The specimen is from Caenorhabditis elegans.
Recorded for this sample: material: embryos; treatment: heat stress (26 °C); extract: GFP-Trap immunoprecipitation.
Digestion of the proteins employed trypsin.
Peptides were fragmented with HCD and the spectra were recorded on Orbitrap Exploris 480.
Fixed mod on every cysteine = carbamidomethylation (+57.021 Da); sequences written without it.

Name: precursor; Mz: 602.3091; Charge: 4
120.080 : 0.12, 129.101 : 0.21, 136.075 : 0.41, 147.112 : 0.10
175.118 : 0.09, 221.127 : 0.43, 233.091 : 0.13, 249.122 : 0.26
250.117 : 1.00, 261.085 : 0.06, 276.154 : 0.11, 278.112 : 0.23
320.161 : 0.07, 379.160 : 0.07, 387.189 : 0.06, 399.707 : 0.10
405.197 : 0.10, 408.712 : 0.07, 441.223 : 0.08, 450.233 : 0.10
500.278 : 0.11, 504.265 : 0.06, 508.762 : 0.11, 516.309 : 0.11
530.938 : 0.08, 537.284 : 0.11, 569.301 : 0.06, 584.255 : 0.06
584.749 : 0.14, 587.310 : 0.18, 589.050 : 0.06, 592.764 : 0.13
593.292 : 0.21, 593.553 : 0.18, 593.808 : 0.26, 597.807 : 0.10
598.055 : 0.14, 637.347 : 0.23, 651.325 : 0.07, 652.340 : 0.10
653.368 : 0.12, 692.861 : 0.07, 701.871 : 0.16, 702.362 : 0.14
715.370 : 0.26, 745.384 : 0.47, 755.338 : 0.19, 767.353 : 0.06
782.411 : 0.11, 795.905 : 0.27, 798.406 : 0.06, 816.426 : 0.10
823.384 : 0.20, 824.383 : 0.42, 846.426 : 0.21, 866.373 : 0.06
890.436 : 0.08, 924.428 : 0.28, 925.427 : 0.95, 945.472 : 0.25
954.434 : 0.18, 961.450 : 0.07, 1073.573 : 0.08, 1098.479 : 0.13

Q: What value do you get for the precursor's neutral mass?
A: 2405.207 Da, found by subtracting 1.00728 from the m/z and multiplying the difference by 4.

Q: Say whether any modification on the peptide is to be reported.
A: No reportable modification.

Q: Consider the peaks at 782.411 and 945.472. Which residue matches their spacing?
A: The gap equals 163.061 and corresponds to tyrosine (Y), which has a residue mass of 163.063.

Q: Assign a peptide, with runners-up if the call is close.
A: IRTESQTTSESLKYEHELVR
Confidence: 99%
Competing matches: none close

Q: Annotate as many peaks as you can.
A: 136.075: Imm-Y, 175.118: y1, 399.707: b7-H2O^2+, 408.712: b7^2+, 450.233: b8-H2O^2+, 500.278: b4, 516.309: y4, 530.938: y13^3+, 537.284: y8^2+, 569.301: b5-H2O, 587.310: b5, 597.807: precursor-H2O^4+, 598.055: precursor-NH3^4+, 637.347: y10^2+, 653.368: y5, 692.861: y11-H2O^2+, 701.871: y11^2+, 715.370: b6, 745.384: y12^2+, 782.411: y6, 795.905: y13^2+, 798.406: b7-H2O, 816.426: b7, 846.426: y14^2+, 945.472: y7, 1073.573: y8

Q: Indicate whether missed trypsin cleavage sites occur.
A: 2 altogether: after R2 and K13.